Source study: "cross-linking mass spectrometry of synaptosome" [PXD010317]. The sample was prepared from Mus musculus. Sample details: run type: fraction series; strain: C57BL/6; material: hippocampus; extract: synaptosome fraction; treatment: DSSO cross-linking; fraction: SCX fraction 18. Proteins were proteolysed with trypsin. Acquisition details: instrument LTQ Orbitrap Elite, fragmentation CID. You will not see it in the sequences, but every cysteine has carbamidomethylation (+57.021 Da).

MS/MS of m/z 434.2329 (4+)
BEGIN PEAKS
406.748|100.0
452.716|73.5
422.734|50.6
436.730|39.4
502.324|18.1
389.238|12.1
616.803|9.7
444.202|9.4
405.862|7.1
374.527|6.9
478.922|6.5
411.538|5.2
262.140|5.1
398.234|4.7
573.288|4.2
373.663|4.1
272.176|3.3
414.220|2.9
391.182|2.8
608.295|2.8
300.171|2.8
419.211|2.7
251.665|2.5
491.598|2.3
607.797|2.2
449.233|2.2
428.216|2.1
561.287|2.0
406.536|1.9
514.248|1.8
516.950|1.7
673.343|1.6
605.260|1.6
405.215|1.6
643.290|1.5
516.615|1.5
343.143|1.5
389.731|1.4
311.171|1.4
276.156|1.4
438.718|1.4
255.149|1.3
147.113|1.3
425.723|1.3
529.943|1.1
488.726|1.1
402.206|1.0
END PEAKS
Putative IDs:
1. KGESM(ox)ALNEKQILEK (confidence 0.90)
PTMs: oxidation on M5; Share of listed intensity explained: 15%; Bonds covered: 6 of 14; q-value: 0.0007; Protein match: G protein-coupled receptor kinase 5 (Grk5, Q8VEB1); Position in protein: 226-240; Taxon: Mus musculus; Measured neutral mass: 1732.902 Da; Stretches of unproven order: K1-S4, M5-E9, K10-Q11
Ion assignments: y1 (147.11); y4^2 (251.67); y2 (276.16); y3 (389.24); b4 (402.21); b11^3 (411.54); b12^3 (449.23); b9^2 (488.73); y4 (502.32); b14^3 (529.94); b11-H2O^2 (607.80); b11-NH3^2 (608.30); b11^2 (616.80); b12^2 (673.34)